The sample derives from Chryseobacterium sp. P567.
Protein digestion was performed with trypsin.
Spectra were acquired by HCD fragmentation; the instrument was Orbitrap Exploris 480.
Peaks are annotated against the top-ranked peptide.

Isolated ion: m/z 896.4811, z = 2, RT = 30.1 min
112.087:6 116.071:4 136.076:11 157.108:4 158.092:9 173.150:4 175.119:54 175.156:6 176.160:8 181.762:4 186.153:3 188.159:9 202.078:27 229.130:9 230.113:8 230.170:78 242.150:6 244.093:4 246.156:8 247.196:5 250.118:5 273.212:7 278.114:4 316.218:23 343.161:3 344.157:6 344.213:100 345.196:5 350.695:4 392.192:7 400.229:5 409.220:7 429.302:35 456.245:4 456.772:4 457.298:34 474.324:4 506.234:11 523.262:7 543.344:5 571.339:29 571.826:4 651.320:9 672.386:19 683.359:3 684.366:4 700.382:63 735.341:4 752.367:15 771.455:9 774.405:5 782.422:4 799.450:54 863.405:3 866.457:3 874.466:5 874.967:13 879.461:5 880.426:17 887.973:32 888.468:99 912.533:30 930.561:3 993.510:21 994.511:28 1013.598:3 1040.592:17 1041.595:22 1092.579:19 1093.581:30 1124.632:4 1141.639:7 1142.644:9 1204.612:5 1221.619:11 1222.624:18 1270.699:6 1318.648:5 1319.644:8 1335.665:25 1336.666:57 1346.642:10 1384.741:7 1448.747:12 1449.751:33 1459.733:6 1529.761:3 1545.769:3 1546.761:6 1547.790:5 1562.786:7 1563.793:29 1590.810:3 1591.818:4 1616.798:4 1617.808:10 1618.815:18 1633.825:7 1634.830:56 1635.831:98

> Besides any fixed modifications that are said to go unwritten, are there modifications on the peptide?
Yes, specifically a TMT 6/10/11-plex tag on the N-terminus.

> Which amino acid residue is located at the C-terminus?
R, arginine.

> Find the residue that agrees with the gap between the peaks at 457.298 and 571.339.
The step is 114.041; asparagine (N) has residue mass 114.043 and matches it.

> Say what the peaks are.
112.087 [imm(R-NH3)]; 136.076 [imm(Y)]; 157.108 [y1-H2O]; 158.092 [y1-NH3]; 175.119 [y1]; 229.130 [y2-NH3]; 230.113 [internal QT]; 230.170 [whole tag]; 242.150 [internal LQ]; 244.093 [internal NE]; 246.156 [y2]; 250.118 [internal NY-CO]; 278.114 [internal NY]; 316.218 [a1]; 343.161 [internal NEV]; 344.157 [internal TQN]; 344.213 [b1]; 392.192 [y3-NH3]; 409.220 [y3]; 429.302 [a2]; 456.245 [internal INEV]; 457.298 [b2]; 506.234 [y4-NH3]; 523.262 [y4]; 543.344 [a3]; 571.339 [b3]; 651.320 [y5]; 672.386 [a4]; 683.359 [b4-NH3]; 700.382 [b4]; 735.341 [y6-NH3]; 752.367 [y6]; 771.455 [a5]; 782.422 [b5-NH3]; 799.450 [b5]; 863.405 [y7-NH3]; 880.426 [y7]; 887.973 [parent-NH3^2+]; 912.533 [b6]; 993.510 [y8]; 1040.592 [b7]; 1041.595 [b7 isotope]; 1092.579 [y9]; 1141.639 [b8]; 1142.644 [b8 isotope]; 1221.619 [y10]; 1318.648 [y11-NH3]; 1319.644 [y11-NH3 isotope]; 1335.665 [y11]; 1448.747 [y12]

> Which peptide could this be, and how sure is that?
[TMT6plex]-NINEVLQTQNYAR
Estimated confidence: secure, 99%

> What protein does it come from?
Peptidyl-tRNA hydrolase (pth, A0A411DR74, Chryseobacterium indologenes), residues 116 to 128 (other genes whose proteins hold it: 1).

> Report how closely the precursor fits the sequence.
Taking 896.4812 as the calculated m/z, the error equals -0.1 ppm.